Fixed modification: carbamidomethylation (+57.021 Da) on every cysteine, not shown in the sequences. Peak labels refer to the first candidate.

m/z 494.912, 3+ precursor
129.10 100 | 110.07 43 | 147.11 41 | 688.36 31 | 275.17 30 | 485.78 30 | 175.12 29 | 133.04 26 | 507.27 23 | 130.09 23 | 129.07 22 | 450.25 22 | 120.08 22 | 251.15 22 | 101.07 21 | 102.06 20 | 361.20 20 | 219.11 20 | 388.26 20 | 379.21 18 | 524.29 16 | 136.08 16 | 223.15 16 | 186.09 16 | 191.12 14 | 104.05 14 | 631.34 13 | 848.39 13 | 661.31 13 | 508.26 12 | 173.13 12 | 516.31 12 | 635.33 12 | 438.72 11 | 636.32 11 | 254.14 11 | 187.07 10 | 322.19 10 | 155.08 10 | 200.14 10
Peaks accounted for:
147.11 → y(1)
275.17 → y(3)
388.26 → y(4)
516.31 → y(5)
631.34 → y(6)
688.36 → y(7)
848.39 → y(8)
251.15 → b(2)
379.21 → b(3)
450.25 → b(4)
507.27 → b(5)
254.14 → b(5) 2+
635.33 → b(6)
129.10 → y(1)-H2O
130.09 → y(1)-NH3
200.14 → y(2)-H2O
361.20 → b(3)-H2O
223.15 → a(2)
129.07 → AG internal
186.09 → GQ internal
101.07 → Q immonium
110.07 → H immonium
133.04 → C(cam) immonium
Suggested sequence: HIQAGQCGN[Deamidated]QIGAK
Match probability: 45%
Runners-up: HLQAGQCGN[Deamidated]QIGAK, 45%; HIQAGQCGNQ[Deamidated]IGAK, 5%
Measured neutral mass: 1481.714 Da

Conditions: Sample from Homo sapiens. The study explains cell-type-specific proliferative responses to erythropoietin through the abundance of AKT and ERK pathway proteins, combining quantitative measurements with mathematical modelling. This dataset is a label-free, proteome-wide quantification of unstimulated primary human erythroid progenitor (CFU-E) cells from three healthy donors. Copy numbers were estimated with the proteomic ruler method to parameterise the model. Conditions of this sample: strain: primary erythroid progenitor (CFU-E) cells; material: whole cell lysate; clinical group: healthy donor; treatment: unstimulated, growth factor deprived; method: label-free LC-MS/MS, Q Exactive. Peptides were fragmented with HCD.